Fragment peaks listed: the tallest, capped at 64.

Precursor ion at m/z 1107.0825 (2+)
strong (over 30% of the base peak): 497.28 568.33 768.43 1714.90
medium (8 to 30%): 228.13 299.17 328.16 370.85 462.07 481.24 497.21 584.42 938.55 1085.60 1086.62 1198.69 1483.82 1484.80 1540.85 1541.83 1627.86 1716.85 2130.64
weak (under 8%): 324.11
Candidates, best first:
1. EAAGK[+42.0106]SSGPTSLFAVTVAPPGAR: fairly high
Precursor mass error: +0.7 ppm
Share of listed intensity explained: 77%
Backbone bonds with an ion: 10 of 22
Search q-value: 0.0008
Neutral mass: 2212.150 Da
Order not shown by the fragments: E1-K5, P9-S11, A14-V15, T16-V17, P19-R23
Peak assignments:
mz,ion
228.13,GK[+42.0106] internal
299.17,AGK[+42.0106] internal
481.24,b5-H2O
497.28,y5
568.33,y6
768.43,y8
938.55,y10
1085.60,y11
1198.69,y12
1483.82,y15
1540.85,y16
1627.86,y17
1714.90,y18
1716.85,b18

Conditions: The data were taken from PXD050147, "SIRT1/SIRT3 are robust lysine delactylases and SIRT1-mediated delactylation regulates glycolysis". The sample was taken from Homo sapiens. Conditions of this sample: strain: HepG2; material: cells; health: hepatoblastoma; genotype: wild type; extract: lysine acetylation peptide enrichment (pan anti-Kac). Proteins were proteolysed with trypsin. Precursors were fragmented using HCD; instrument: Q Exactive HF.